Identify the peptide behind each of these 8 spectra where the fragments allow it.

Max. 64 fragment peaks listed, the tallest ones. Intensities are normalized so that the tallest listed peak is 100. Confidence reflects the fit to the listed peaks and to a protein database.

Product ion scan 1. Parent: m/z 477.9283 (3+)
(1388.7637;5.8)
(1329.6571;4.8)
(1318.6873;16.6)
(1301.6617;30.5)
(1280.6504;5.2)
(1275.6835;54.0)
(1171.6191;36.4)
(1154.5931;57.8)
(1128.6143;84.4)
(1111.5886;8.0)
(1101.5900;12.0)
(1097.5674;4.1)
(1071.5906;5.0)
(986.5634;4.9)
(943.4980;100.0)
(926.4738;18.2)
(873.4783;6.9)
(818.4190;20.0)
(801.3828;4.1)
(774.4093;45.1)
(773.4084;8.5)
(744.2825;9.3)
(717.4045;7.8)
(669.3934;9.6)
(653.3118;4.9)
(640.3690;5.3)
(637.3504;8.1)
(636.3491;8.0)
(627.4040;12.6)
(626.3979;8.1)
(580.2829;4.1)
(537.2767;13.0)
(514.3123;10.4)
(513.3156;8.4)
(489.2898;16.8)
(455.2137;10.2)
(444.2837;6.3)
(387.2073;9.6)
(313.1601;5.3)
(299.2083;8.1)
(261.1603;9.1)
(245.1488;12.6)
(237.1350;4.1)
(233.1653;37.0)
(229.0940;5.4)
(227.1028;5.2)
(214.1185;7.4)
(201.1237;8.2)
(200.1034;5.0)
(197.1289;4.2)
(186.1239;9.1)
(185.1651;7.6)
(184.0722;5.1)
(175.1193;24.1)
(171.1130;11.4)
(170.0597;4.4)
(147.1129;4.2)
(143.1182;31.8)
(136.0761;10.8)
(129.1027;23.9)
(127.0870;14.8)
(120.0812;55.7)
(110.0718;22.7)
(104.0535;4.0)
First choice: LFGK(carb)PEIDGTRR
Certainty: more likely than not
Close rivals: (carb)-LFGKPEIDGTRR (less likely)
Neutral mass: 1430.763 Da
Marked peaks (first sequence): 943.4980 b_8 | 1154.5931 y_10-NH3 | 120.0812 imm(F) | 233.1653 a_2 | 1171.6191 y_10 | 1301.6617 y_11-NH3 | 175.1193 y_1 | 926.4738 b_8-NH3 | 489.2898 b_4 | 1318.6873 y_11 | 245.1488 b_4 2+ | 455.2137 int. PEID | 261.1603 b_2 | 717.4045 y_6 | 227.1028 int. PE | 1097.5674 y_9-NH3

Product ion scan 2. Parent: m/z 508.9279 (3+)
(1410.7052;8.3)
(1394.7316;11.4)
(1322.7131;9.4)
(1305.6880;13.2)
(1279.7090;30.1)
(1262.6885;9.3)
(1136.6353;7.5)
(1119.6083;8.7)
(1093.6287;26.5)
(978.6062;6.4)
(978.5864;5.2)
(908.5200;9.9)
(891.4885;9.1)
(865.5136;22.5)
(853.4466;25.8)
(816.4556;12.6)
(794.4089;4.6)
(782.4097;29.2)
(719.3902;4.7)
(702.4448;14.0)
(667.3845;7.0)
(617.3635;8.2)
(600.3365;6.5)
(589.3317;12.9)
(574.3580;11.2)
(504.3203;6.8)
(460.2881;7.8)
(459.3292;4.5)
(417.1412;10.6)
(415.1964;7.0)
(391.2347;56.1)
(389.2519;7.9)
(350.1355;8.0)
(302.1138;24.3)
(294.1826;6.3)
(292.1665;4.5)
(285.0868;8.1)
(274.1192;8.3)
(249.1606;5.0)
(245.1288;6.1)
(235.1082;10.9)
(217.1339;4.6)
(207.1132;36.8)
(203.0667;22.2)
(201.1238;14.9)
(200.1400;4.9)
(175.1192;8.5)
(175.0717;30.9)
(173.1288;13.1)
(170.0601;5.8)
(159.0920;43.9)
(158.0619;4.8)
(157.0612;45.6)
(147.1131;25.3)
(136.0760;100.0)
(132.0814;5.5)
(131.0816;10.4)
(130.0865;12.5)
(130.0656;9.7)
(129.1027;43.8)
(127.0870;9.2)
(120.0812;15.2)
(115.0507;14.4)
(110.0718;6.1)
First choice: unknown
Neutral mass: 1523.762 Da

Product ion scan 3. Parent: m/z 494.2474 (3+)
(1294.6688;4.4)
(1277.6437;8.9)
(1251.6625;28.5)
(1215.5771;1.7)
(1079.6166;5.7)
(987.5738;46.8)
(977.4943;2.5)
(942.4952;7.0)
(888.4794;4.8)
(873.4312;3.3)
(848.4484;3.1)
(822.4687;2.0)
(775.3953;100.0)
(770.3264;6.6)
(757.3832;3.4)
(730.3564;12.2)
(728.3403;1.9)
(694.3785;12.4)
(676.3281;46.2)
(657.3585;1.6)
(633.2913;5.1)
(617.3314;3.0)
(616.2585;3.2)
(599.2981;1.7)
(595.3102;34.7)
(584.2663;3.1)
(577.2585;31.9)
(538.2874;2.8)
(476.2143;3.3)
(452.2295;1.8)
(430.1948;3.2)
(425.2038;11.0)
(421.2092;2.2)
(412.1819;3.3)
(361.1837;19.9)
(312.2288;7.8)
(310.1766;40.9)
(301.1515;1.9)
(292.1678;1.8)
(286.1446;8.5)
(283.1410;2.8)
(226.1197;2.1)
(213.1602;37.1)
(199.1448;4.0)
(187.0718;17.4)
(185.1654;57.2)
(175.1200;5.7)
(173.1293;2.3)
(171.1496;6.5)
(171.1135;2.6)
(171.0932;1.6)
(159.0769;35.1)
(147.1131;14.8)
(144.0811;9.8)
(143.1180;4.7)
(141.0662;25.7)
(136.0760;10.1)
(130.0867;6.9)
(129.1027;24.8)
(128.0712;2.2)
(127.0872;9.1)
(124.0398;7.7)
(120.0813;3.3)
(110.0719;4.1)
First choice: GEGDKEK(carb)VGIDYK
Certainty: highly likely
Cleavages seen: 8 of 12
Neutral mass: 1479.720 Da
Marked peaks: 310.1766 y_2 | 159.0769 a_2 | 595.3102 y_5 | 129.1027 y_1-H2O | 187.0718 b_2 | 147.1131 y_1 | 694.3785 y_6 | 425.2038 y_3 | 136.0760 imm(Y) | 1277.6437 y_11-NH3 | 130.0867 y_1-NH3 | 770.3264 b_7-NH3 | 1294.6688 y_11 | 616.2585 b_6 | 430.1948 int. EGDK | 848.4484 y_7-NH3 | 538.2874 y_4 | 977.4943 y_8-NH3 | 301.1515 int. GDK | 292.1678 y_2-H2O

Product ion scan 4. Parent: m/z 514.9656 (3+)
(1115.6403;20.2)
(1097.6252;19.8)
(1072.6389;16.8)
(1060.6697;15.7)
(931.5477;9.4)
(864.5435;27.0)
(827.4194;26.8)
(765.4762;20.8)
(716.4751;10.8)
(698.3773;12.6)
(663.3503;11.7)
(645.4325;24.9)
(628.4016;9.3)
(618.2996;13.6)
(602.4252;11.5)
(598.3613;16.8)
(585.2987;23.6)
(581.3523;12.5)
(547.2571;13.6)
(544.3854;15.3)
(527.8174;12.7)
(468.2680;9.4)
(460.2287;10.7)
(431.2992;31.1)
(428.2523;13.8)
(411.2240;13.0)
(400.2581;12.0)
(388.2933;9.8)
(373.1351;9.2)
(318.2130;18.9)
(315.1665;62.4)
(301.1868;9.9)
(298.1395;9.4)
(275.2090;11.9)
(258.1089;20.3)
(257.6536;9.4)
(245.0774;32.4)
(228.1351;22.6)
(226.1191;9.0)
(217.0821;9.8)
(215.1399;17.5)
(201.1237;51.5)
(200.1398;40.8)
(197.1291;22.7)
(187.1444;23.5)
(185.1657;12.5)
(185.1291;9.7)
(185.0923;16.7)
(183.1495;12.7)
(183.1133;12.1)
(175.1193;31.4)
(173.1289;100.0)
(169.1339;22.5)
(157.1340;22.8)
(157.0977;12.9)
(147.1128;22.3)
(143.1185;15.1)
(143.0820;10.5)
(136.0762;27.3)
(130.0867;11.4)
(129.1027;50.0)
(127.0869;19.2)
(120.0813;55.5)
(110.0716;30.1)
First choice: SLNIPSSGAATLIK(carb)K
Certainty: highly likely
Cleavages seen: 10 of 14
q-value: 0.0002
Protein match: SEC-C domain-containing protein (HWQ14_16325, A0A7H8UI14)
Taxon: Enterobacter cloacae
Neutral mass: 1541.875 Da
Marked peaks: 173.1289 a_2 | 315.1665 b_3 | 201.1237 b_2 | 129.1027 y_1-H2O | 431.2992 y_3 | 827.4194 b_9 | 645.4325 y_5 | 147.1128 y_1 | 1115.6403 y_11 | 1097.6252 y_11-H2O | 318.2130 y_2 | 544.3854 y_4 | 428.2523 b_4 | 411.2240 b_4-NH3 | 183.1133 b_2-H2O | 400.2581 a_4 | 130.0867 y_1-NH3 | 716.4751 y_6 | 301.1868 y_2-NH3 | 298.1395 b_3-NH3 | 931.5477 y_9 | 628.4016 y_5-NH3

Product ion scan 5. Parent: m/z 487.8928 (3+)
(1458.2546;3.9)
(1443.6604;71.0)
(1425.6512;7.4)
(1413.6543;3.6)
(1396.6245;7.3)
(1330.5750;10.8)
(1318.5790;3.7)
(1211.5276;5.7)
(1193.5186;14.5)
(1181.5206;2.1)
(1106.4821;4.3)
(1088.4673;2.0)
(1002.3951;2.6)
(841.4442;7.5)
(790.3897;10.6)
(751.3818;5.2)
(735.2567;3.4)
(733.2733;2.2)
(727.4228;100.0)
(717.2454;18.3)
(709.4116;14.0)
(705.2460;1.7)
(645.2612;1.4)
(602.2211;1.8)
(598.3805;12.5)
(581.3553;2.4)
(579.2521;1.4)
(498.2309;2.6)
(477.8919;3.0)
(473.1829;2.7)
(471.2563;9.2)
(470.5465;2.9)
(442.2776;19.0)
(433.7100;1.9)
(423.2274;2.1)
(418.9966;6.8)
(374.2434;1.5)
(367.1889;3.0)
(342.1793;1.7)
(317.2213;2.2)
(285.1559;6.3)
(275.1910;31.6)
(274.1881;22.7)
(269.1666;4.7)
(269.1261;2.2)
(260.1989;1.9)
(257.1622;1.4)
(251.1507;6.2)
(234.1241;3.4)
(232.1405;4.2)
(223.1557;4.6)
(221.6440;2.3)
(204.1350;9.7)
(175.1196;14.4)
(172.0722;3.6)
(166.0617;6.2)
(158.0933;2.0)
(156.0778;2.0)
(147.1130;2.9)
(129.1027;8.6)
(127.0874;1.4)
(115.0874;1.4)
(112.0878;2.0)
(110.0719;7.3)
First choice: IHSEEDERPIGR plus an aluminium ion in place of three protons (+23.958 Da), site not determined
Certainty: highly likely
Protein match: DNA-directed RNA polymerase subunit alpha (rpoA, A0A094ZRS5)
Taxon: Enterobacter cloacae
Neutral mass: 1460.657 Da
Marked peaks: 727.4228 y_6 | 442.2776 y_4 | 717.2454 b_6-H2O | 1193.5186 y_10-H2O | 175.1196 y_1 | 709.4116 y_6-H2O | 598.3805 y_5 | 1330.5750 y_11-H2O | 110.0719 imm(H) | 251.1507 b_2 | 1211.5276 y_10 | 223.1557 a_2 | 1106.4821 y_9-H2O | 232.1405 y_2 | 735.2567 b_6 | 1002.3951 b_8-H2O | 498.2309 y_8 2+ | 581.3553 y_5-NH3 | 221.6440 y_4 2+ | 158.0933 y_1-NH3 | 112.0878 imm(R-NH3) | 433.7100 y_7 2+

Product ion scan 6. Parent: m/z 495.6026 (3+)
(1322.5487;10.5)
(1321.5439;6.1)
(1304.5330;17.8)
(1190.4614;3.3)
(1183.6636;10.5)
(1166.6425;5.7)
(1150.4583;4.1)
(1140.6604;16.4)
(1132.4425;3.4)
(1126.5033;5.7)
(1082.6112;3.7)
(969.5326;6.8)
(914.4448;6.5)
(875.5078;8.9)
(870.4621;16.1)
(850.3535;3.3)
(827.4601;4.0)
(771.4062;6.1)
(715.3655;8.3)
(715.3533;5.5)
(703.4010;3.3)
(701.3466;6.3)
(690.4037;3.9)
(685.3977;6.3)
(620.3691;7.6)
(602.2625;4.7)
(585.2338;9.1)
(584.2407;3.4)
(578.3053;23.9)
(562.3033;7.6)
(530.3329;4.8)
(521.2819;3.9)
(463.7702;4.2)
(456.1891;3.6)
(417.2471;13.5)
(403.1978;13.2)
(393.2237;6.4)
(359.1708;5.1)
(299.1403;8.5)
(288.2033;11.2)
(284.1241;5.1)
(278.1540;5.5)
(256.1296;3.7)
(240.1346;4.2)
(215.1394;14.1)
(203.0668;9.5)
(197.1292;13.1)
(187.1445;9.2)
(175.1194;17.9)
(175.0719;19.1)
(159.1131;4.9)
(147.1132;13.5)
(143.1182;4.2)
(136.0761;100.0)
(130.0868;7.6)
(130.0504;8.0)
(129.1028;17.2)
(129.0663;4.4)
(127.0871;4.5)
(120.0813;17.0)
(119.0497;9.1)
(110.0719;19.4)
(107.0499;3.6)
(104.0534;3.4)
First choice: DSVTLVHK(carb)GNIMK
Certainty: more likely than not
Neutral mass: 1483.786 Da
Marked peaks: 110.0719 imm(H) | 175.0719 a_2 | 129.1028 y_1-H2O | 870.4621 y_7 | 147.1132 y_1 | 1183.6636 y_10 | 203.0668 b_2 | 562.3033 y_5 | 130.0868 y_1-NH3 | 969.5326 y_8 | 1166.6425 y_10-NH3 | 278.1540 y_2 | 284.1241 b_3-H2O | 1082.6112 y_9 | 104.0534 imm(M)

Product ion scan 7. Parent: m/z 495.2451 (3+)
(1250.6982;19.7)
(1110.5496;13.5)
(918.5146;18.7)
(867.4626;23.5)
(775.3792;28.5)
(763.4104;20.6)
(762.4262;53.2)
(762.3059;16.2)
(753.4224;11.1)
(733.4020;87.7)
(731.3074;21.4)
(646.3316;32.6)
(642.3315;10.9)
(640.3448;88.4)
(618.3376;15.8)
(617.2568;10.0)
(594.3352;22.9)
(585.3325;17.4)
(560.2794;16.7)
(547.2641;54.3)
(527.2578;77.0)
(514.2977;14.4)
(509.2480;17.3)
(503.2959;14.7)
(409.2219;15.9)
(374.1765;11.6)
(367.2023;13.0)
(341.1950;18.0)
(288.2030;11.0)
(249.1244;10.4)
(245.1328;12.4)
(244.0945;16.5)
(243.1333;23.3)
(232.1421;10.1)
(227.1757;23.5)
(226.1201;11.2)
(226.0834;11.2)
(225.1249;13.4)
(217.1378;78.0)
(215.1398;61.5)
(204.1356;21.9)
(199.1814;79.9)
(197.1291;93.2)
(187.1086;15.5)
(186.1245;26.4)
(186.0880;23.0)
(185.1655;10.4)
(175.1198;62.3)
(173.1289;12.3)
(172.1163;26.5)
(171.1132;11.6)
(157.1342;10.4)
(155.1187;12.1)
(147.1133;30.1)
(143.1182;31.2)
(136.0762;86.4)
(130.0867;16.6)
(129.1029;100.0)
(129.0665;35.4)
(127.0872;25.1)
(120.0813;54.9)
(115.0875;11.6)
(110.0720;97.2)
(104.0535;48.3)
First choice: MLEDQNLIS(fo)AHGK
Certainty: highly likely
Cleavages seen: 9 of 12
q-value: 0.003
Protein match: Catabolite activator protein (crp, A0A094XFJ0)
Taxon: Enterobacter cloacae
Neutral mass: 1482.713 Da
Marked peaks: 129.1029 y_1-H2O | 110.0720 imm(H) | 640.3448 y_6 | 217.1378 a_2 | 527.2578 y_5 | 547.2641 y_10-NH3 2+ | 104.0535 imm(M) | 147.1133 y_1 | 186.1245 y_2-H2O | 867.4626 y_8 | 204.1356 y_2 | 731.3074 b_6 | 341.1950 y_3 | 509.2480 y_5-H2O | 130.0867 y_1-NH3 | 187.1086 y_2-NH3 | 1110.5496 y_10 | 245.1328 b_2 | 374.1765 b_3 | 753.4224 y_7 | 617.2568 b_5

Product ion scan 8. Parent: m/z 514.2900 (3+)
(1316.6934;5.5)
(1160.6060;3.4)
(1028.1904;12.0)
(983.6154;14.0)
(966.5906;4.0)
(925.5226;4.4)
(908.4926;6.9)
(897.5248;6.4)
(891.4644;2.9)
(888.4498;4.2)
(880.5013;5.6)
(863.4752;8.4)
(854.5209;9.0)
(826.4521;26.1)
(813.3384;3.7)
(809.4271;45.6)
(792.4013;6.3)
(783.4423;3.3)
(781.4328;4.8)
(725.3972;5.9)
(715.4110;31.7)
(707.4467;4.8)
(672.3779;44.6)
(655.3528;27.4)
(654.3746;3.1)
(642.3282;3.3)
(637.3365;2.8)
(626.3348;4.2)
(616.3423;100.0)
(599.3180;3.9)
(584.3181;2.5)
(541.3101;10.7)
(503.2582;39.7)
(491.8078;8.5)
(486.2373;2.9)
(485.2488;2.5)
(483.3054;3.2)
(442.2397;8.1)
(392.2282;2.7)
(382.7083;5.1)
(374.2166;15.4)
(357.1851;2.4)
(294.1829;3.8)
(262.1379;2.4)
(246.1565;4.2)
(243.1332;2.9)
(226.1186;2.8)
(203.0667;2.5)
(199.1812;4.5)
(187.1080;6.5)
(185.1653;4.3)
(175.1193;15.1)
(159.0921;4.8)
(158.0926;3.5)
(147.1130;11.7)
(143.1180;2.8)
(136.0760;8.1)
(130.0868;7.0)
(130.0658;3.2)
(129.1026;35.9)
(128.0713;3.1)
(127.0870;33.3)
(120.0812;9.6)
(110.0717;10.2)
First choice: VRGEVNK(carb)VIEQAR
Certainty: highly likely
Cleavages seen: 9 of 12
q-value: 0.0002
Protein match: Isoleucine--tRNA ligase (ileS, A0A7H8U9I7)
Taxon: Enterobacter cloacae
Neutral mass: 1539.848 Da
Marked peaks: 616.3423 y_5 | 809.4271 b_7-NH3 | 503.2582 y_4 | 715.4110 y_6 | 655.3528 b_6 | 826.4521 b_7 | 374.2166 y_3 | 175.1193 y_1 | 541.3101 b_5 | 442.2397 b_4 | 908.4926 b_8-NH3 | 897.5248 a_8 | 925.5226 b_8 | 246.1565 y_2 | 599.3180 y_5-NH3 | 158.0926 y_1-NH3 | 243.1332 int. IE | 637.3365 b_6-H2O | 485.2488 y_4-H2O | 357.1851 y_3-NH3

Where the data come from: Source species: Enterobacter cloacae. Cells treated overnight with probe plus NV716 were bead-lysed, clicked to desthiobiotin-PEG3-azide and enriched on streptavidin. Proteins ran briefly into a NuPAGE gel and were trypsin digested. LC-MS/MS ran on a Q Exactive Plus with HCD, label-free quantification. Proteins were proteolysed with trypsin. Spectrometer: Q Exactive Plus. Peaks come from MaxQuant's processed lists, in which most multiply charged fragments are given as 1+.